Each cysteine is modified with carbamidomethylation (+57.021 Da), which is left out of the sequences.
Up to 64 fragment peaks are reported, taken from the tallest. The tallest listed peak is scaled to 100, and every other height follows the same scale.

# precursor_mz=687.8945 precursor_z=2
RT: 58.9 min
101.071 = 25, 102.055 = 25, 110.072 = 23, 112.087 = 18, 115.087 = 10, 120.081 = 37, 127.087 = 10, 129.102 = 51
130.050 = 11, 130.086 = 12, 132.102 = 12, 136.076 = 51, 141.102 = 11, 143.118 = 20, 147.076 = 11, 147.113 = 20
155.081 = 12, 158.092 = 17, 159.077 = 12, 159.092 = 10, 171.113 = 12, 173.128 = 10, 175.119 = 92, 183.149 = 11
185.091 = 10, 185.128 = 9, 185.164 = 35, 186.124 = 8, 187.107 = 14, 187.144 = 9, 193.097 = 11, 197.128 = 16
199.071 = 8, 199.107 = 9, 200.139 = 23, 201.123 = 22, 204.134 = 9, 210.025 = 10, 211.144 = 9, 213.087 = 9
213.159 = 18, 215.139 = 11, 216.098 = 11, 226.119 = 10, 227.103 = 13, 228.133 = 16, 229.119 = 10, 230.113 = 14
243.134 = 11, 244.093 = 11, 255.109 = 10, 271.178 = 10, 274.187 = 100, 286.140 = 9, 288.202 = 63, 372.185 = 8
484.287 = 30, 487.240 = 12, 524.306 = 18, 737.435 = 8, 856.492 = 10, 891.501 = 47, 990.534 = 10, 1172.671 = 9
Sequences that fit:
1) VLDRPGPPTGPLR: 0.99
Theoretical neutral mass: 1373.7779 Da
Precursor error: -2.5 ppm
Bonds covered: 7 of 12
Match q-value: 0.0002
Protein: Titin isoform X1 (ttn.1, A0AC58GHJ4)
Protein positions: 19141-19153
Protein's organism: Danio rerio
Order taken from the database: V1-L2, P5-G6, P7-G10
What each peak is:
112.087,imm R-NH3
158.092,y1-NH3
175.119,y1
185.164,a2
213.159,b2
271.178,y2-NH3
288.202,y2
484.287,b4
524.306,y10^2+
737.435,y7
891.501,y9
990.534,b10

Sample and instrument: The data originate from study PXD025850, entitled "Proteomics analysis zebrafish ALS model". Organism: Danio rerio. The sample: material: whole larvae; time: 6 days post fertilization. Digestion was done with trypsin. These spectra were measured on Q Exactive.